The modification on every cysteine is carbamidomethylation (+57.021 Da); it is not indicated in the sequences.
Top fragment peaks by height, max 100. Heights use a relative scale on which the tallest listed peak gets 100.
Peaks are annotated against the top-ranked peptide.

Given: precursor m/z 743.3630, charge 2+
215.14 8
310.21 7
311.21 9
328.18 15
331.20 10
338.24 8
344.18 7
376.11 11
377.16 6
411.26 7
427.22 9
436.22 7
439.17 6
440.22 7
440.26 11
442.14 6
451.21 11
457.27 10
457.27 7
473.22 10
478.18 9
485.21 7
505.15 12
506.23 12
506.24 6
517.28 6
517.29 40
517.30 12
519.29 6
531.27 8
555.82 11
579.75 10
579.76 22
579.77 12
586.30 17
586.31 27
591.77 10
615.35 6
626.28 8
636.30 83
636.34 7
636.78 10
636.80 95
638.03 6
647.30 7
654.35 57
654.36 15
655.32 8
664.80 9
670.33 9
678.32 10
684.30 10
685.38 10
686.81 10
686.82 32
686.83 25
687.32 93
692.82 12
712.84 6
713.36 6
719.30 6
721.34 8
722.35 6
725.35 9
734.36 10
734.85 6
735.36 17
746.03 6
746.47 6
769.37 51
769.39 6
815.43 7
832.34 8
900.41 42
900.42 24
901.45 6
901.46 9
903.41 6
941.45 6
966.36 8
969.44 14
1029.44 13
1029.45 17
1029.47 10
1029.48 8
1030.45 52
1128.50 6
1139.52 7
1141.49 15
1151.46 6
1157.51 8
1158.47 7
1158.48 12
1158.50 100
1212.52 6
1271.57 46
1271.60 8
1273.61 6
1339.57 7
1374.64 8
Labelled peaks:
b2 215.14
b3-H2O 310.21
y3 331.20
internal TIE 344.18
internal DHW 439.17
b4 457.27
internal TIEE 473.22
b8^2 485.21
y8-H2O^2 506.23
y4 517.29
y9^2 579.76
b5 586.31
y10^2 636.30
y10^2 isotope 636.80
b11-H2O^2 647.30
y5 654.35
y11-NH3^2 678.32
y11^2 686.82
precursor-H2O^2 734.36
precursor-NH3^2 734.85
y6 769.37
y7 900.41
b8 969.44
y8 1029.45
y9-NH3 1141.49
y9 1158.50
b10 1212.52
y10 1271.57
Rank 1: ITIEEMDHWGVR
Confidence: 99%
Modified residues: none; Explained intensity: 49%; Backbone bonds with an ion: 10 of 11; From protein: 3-ketoacyl-CoA thiolase (NEF87_001314, A0ABY6HRC0); Location: 187-198

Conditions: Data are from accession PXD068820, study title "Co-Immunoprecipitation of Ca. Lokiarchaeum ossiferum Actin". Species of origin: Candidatus Lokiarchaeum ossiferum. Recorded for this sample: material: formaldehyde-crosslinked cell lysate; treatment: IgG beads (control); extract: immunoprecipitation, on-bead digest. Protease for the digest: trypsin. Spectra from timsTOF HT.